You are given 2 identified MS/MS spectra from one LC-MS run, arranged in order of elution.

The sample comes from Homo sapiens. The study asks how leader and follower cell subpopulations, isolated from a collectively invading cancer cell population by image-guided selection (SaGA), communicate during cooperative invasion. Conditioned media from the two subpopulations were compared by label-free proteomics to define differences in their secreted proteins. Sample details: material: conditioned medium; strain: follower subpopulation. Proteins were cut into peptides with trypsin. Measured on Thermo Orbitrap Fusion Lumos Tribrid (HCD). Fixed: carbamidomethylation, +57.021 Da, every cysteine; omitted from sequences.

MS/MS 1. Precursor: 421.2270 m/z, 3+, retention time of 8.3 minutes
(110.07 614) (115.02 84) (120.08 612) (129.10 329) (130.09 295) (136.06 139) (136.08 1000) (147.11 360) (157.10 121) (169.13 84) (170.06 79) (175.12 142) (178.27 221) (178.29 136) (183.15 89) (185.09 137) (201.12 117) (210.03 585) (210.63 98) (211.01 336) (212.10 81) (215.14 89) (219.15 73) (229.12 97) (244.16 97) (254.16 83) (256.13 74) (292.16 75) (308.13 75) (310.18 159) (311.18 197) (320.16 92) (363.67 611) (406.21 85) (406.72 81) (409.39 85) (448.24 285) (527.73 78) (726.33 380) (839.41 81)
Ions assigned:
ion	m/z
y1	147.11
y2	310.18
b2	254.16
b3	311.18
b4	448.24
b6	726.33
b6²⁺	363.67
b7	839.41
y1-H2O	129.10
y1-NH3	130.09
y2-H2O	292.16
int DI-CO	201.12
int DI	229.12
immonium H	110.07
immonium Y	136.08
Peptide call: RPGHYDILYK 0.99
Share of listed intensity explained: 55% | Cleavages seen: 7 of 9 | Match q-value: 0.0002 | Neutral mass: 1260.659 Da

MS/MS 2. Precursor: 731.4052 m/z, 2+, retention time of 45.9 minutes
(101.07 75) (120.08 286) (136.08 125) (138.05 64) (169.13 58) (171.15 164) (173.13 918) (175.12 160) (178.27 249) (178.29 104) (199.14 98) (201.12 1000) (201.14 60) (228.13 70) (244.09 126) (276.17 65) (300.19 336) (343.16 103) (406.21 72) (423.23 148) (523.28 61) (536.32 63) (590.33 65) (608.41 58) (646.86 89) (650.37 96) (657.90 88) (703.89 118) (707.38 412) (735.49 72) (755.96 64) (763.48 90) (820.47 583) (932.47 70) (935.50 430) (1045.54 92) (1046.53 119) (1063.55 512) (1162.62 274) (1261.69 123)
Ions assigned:
ion	m/z
y1	175.12
y2	276.17
y3	423.23
y4	536.32
y6	707.38
y7	820.47
y8	935.50
y9	1063.55
y10	1162.62
y11	1261.69
b2	201.12
b3	300.19
y3-NH3	406.21
y9-H2O	1045.54
y9-NH3	1046.53
y9-H2O²⁺	523.28
a2	173.13
int VV-CO	171.15
int VV	199.14
int VQ	228.13
int QD	244.09
int VQD	343.16
immonium Q	101.07
immonium F	120.08
Peptide call: TVVVQDLGNIFTR 0.99
Share of listed intensity explained: 81% | Cleavages seen: 10 of 12 | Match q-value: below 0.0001 | Neutral mass: 1460.796 Da